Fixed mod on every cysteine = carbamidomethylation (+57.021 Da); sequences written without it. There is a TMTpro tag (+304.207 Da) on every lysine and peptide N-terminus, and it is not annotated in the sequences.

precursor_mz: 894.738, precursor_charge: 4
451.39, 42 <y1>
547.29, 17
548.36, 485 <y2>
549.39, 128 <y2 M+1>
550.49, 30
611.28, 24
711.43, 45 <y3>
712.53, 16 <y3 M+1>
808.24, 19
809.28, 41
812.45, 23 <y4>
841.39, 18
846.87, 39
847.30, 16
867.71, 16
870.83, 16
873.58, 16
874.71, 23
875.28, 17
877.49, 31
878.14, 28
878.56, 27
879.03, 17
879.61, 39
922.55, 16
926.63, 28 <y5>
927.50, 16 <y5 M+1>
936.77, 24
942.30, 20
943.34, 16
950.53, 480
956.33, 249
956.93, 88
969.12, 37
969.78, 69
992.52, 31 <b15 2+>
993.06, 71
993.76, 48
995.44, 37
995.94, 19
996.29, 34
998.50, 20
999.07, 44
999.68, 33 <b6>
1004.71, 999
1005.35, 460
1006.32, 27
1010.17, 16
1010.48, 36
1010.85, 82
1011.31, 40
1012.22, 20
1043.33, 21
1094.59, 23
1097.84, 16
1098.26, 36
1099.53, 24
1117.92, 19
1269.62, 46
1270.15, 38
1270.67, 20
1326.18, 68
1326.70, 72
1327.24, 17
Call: YFAEALGPLQSFQARPDDLLINTYPK
Estimated probability: 0.90
Chemical formula: C154[13C]14H257N35[15N]4O46
Theoretical neutral mass: 3574.9321 Da
Intensity explained: 18%
Cleavages seen: 7 of 25
Source protein: Sulfotransferase 1A3 (SULT1A3, P0DMM9)
Measured neutral mass: 3574.923 Da
Residues the ladder does not order: Y1-L6, G7-R15, P16-I21

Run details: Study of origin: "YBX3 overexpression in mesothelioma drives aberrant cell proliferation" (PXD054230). Organism(s): Homo sapiens. Conditions of this sample: material: cultured cells; mixed conditions: mesothelioma patient-derived cell lines 7T, 8T, 13T and healthy primary control cells. The digesting enzyme was trypsin. Fragmentation was carried out by CID, with Orbitrap Fusion Lumos as the instrument. Expect fragment mass errors of up to 0.5 m/z.